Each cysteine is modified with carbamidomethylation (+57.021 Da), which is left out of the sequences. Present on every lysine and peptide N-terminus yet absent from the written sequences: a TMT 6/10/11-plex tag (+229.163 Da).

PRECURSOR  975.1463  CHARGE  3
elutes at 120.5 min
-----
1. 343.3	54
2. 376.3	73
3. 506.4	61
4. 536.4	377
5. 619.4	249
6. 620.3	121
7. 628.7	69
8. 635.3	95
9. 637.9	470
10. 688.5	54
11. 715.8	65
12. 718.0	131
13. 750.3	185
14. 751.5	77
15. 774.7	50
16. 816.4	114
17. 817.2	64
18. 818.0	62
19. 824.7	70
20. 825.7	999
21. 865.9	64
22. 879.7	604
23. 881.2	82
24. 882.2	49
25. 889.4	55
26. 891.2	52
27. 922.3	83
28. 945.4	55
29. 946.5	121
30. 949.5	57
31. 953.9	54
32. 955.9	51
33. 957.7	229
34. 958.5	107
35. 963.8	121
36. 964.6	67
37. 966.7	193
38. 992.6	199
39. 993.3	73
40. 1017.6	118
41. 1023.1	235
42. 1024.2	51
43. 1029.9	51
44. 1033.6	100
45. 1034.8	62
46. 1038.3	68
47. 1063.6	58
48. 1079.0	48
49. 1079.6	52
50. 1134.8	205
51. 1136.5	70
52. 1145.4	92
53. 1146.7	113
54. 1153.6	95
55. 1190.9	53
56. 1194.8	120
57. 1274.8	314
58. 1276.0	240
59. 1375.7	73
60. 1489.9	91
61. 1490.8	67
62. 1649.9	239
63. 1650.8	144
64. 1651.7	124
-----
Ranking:
1. IYIPTEAENDNCPNAIEDVCK 99%
Modified residues: only the fixed ones; Chemical formula: C119[13C]8H201N29[15N]2O43S2; Error: +0.9 ppm; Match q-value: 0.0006; Species: Paratrimastix pyriformis; Cleavage: one end was not made by the enzyme
Ion assignments: y1 +K 376.3, y2 +C 536.4, y3 +V 635.3, y4 +D 750.3, y5 +E 879.7, y6 +I 992.6, y7 +A 1063.6, y9^2 +PN 637.9, y10^2 +C 718.0, y13^2 +NDN 889.4, y14^2 +E 953.9, b1 +I 343.3, b2 +Y 506.4, b3 +I 619.4, b6 +PTE 946.5, b7 +A 1017.6, b8 +E 1146.7, b10 +ND 1375.7, b11 +N 1489.9, b12 +C 1649.9, b12^2 825.7, b15^2 +PNA 966.7, b16^2 +I 1023.1, b18^2 +ED 1145.4, b19^2 +V 1194.8, b12-H2O^2 816.4, b15-H2O^2 957.7, y9 or b20^2 1274.8, b3 iso1 620.3, y4 iso1 751.5, b11 iso1 1490.8, b12 iso1 1650.8

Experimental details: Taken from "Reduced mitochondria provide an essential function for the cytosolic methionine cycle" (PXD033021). Sample origin: Paratrimastix pyriformis. The digestion used trypsin. MS instrument: Orbitrap Fusion | fragmentation: CID. Fragments were measured at unit resolution, so match them within 0.5 m/z.